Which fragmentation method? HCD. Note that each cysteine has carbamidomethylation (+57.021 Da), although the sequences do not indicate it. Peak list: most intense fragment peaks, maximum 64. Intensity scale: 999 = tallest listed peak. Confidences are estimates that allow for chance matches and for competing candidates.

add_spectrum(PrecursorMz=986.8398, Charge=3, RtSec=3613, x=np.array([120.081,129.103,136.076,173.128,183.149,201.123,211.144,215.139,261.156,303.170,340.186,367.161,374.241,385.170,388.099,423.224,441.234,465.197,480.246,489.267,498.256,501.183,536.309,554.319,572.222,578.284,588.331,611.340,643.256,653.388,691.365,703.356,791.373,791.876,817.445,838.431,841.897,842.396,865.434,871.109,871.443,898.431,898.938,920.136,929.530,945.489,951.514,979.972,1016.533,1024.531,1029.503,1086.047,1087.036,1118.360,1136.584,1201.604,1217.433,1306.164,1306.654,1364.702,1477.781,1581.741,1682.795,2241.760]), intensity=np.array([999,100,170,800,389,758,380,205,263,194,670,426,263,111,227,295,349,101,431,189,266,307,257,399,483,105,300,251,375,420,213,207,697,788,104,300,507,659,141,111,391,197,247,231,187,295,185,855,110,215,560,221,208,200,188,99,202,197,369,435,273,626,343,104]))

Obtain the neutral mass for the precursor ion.
Subtract 1.00728 from the m/z and multiply the result by 3: 2957.498 Da.

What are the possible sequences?
SLFPLETLVYLTPDSEHALEDVDLNK
How sure: 0.99
Next best: n/a

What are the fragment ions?
imm F (120.081); y17++ (979.972); a2+ (173.128); y14++ M+1 (791.876); b2+ (201.123); y14++ (791.373); PLE internal (340.186); y15++ M+1 (842.396); y14+ (1581.741); y18++ (1029.503); y15++ (841.897); PLETLV internal (653.388); PLETL internal (554.319); PL-CO internal (183.149); PL internal (211.144); PLET internal (441.234); y15+ (1682.795); y5+ (588.331); y8+ (945.489); y2+ (261.156); y3+ (374.241); y16++ M+1 (898.938); y24+++ (920.136); y19++ (1086.047); y6+ (703.356); TL internal (215.139); y16++ (898.431); y23++ (1306.164); y4+ (489.267); y20++ (1136.584); imm Y (136.076); y23+++ (871.109); y9+ (1016.533); y1-H2O+ (129.103)